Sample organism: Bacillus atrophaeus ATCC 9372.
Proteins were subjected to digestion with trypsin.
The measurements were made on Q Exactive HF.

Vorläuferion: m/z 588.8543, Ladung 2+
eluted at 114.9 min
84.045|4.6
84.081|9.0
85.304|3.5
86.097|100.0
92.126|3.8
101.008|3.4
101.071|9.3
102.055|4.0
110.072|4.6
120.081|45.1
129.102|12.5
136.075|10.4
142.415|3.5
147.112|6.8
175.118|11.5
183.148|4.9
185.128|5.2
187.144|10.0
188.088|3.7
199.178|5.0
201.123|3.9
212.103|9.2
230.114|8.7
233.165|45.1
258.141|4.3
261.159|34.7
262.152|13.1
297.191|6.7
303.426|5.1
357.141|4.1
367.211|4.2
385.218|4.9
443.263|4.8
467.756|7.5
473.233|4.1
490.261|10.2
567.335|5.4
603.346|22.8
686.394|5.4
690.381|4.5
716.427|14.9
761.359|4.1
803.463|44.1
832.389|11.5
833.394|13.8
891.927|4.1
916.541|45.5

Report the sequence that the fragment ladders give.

The neutral mass of the precursor (m/z 588.8543, 2+) is 1175.694 Da.

y ladder as read from the C-terminus, with water plus a proton (19.018) as the base:
y1 175.118: +156.100 = R
y2 262.152: +87.034 = S
y4 490.261: +228.109 = possibly D + L/I, or E + V, or M + P (order not shown)
y5 603.346: +113.085 = L/I
y6 716.427: +113.081 = L/I
y7 803.463: +87.036 = S
y8 916.541: +113.078 = L/I
Remaining mass between the last y ion and MH+: 260.16 = possibly F + L/I (order not shown)

Combined: <gap 260.16>LSLL<gap 228.109>SR. These steps give only the mass of each gap. Read L as L or I.

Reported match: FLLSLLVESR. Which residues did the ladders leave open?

Gap 260.16 -> FL (260.152)
Gap 228.109 -> VE (228.111)
Peptide mass: 1175.691 Da (calculated).

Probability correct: 0.99
What each peak is:
84.05,imm. E-H2O
86.10,imm. L/I
102.06,imm. E
120.08,imm. F
175.12,y1
201.12,internal LS
233.17,a2
261.16,b2
262.15,y2
443.26,b4-H2O
473.23,y4-NH3
490.26,y4
603.35,y5
716.43,y6
803.46,y7
916.54,y8